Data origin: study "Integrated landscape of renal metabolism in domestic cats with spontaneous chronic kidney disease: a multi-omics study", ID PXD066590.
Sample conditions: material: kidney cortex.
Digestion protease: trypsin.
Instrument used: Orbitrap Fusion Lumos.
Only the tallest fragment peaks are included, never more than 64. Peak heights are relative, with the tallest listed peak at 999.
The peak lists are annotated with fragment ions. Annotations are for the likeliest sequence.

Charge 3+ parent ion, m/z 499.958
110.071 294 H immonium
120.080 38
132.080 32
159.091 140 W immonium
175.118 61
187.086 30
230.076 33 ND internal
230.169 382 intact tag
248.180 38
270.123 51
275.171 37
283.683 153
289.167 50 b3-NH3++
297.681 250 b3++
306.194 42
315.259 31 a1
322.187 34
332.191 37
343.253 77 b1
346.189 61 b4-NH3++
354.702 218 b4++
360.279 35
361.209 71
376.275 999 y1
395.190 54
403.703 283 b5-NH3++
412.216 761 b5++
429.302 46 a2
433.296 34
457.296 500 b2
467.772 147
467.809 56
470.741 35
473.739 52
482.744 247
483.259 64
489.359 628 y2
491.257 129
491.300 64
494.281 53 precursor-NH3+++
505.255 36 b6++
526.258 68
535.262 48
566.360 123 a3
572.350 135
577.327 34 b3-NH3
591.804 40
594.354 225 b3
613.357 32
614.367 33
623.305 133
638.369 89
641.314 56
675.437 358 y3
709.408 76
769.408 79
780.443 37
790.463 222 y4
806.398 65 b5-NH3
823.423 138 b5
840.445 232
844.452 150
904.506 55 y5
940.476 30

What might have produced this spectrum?
(tmt)-LNHNDWIK(tmt)
Estimated confidence: firm

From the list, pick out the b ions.
b1, b2, b3, b4, b5 and b6.

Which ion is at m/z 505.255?
Assignment for m/z 505.255: b6++, i.e. the first 6 residues (LNHNDW), charge 2+.